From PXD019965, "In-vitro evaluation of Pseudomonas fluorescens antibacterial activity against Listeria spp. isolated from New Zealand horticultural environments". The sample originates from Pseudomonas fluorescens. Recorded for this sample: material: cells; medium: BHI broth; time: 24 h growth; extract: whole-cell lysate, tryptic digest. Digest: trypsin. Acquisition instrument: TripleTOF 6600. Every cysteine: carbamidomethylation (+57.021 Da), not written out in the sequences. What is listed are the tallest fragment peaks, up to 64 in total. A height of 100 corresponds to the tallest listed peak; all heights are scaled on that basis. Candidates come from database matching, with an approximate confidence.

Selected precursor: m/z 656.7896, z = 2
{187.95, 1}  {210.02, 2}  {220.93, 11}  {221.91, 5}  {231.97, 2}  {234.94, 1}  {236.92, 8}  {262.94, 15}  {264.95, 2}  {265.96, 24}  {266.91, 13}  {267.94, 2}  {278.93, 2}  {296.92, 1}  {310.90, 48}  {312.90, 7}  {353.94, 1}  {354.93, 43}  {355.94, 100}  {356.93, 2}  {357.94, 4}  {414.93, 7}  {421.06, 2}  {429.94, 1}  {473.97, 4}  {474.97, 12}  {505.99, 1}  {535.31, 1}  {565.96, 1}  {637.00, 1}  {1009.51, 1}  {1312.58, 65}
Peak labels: y4 = 535.31, p = 1312.58
Assignment: TTDEESDGFRR, 60%
Measured neutral mass: 1311.565 Da